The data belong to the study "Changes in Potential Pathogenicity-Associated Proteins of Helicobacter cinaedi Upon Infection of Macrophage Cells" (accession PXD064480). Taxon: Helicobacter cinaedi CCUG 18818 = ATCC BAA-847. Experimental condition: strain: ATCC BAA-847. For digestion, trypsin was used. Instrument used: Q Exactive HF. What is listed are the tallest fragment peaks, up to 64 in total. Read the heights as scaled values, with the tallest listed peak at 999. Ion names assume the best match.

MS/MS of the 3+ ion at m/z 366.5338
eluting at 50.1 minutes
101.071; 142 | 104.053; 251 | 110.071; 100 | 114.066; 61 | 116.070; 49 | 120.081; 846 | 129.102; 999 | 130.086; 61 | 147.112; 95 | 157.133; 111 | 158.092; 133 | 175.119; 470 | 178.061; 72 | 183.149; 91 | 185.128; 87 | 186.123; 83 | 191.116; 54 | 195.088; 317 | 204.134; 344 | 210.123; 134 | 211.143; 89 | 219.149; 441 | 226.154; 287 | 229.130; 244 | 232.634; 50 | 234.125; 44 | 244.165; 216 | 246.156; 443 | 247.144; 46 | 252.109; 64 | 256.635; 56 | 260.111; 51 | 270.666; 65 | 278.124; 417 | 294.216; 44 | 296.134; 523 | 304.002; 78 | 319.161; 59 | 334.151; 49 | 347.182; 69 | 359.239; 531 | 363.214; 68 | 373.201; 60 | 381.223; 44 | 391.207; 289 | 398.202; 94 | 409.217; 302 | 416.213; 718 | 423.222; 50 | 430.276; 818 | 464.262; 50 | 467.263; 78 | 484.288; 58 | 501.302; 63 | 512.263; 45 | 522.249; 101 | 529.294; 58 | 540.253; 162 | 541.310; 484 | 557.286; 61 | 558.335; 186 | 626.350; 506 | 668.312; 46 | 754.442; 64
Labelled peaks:
Q immonium 101.071
M immonium 104.053
H immonium 110.071
internal AI-CO 157.133
y1-NH3 158.092
y1 175.119
internal AI 185.128
b2 195.088
y2-NH3 229.130
y2 246.156
b3-H2O 278.124
b3 296.134
y3 359.239
a4 381.223
b4-H2O 391.207
b4 409.217
y4 430.276
a5 512.263
b5-H2O 522.249
b5 540.253
y5-NH3 541.310
y5 558.335
b6 668.312
Sequence: GHTLMQAIAR, probability 0.99
Formula: C46H80N16O13S; Precursor error: -1.4 ppm; Cleavages seen: 8 of 9; Protein's organism: Helicobacter cinaedi; Residues the ladder does not order: G1-H2